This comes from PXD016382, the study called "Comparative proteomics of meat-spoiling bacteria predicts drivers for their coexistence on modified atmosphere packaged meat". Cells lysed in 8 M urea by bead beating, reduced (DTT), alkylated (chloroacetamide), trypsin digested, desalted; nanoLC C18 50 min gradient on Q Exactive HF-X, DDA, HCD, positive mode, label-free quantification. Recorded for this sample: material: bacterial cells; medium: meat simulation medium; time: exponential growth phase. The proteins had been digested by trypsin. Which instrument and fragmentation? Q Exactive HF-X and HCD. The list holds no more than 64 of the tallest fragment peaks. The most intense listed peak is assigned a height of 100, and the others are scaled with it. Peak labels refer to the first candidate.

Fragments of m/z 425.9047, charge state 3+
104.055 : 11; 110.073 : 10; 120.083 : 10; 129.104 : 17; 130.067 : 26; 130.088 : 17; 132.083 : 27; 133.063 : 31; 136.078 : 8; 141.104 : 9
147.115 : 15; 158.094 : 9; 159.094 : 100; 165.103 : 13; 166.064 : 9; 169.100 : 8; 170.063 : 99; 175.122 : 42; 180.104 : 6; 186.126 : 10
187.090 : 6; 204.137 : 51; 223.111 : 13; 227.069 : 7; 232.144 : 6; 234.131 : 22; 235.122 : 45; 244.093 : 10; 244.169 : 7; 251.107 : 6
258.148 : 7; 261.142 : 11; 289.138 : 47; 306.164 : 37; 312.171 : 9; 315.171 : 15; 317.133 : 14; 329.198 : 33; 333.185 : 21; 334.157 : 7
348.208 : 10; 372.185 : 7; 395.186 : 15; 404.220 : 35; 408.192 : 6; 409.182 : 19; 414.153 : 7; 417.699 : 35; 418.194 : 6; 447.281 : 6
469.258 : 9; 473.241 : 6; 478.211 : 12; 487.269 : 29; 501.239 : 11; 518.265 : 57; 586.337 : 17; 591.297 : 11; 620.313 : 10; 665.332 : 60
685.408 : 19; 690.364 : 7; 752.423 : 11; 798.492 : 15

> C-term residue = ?
The residue is arginine (R).

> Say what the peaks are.
175.122 [y1 +R], 232.144 [y2 +G], 329.198 [y3 +P], 165.103 [y3²⁺], 487.269 [y5 +GT], 586.337 [y6 +V], 685.408 [y7 +V], 798.492 [y8 +I], 244.093 [b2 +DQ], 478.211 [b4 +PH], 591.297 [b5 +I], 690.364 [b6 +V], 158.094 [y1-NH3], 312.171 [y3-NH3], 469.258 [y5-H2O], 227.069 [b2-NH3], 258.148 [internal VGT], 348.208 [internal PHI], 110.073 [immonium H]

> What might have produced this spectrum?
DQPHIVVGTPGR
Chance of being right: 0.99

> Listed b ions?
b2, b4, b5 and b6.

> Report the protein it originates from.
DEAD-box ATP-dependent RNA helicase CshA (cshA, A0AAW8RAM1, Carnobacterium divergens), residues 123 to 134 (shared; other genes: 1).